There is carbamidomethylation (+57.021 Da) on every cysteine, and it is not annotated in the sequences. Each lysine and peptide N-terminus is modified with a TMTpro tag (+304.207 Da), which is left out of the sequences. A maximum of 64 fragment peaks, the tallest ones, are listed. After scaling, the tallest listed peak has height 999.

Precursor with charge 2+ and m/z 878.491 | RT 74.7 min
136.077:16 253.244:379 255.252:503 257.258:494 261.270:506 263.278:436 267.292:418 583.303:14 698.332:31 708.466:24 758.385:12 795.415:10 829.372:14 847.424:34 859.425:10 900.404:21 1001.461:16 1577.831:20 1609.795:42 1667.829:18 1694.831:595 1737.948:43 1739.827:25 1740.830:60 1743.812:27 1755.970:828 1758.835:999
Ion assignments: y4 708.466 | precursor 1755.970
Likeliest peptide: DLTGNQDSVAK
Assignment confidence: tentative
Competing matches: -

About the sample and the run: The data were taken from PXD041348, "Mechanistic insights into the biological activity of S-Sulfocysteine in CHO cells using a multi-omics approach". organism=Cricetulus griseus. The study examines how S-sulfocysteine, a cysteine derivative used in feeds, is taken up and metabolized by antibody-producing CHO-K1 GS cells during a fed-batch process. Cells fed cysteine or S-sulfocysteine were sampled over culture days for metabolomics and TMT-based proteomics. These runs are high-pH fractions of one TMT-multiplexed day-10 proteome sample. Sample conditions: run type: fraction series; strain: CHO-K1 GS; material: cells; extract: tryptic peptides, high pH reversed-phase fraction; fraction: fraction 2. Proteolysis: trypsin. Instrument of acquisition: timsTOF Pro.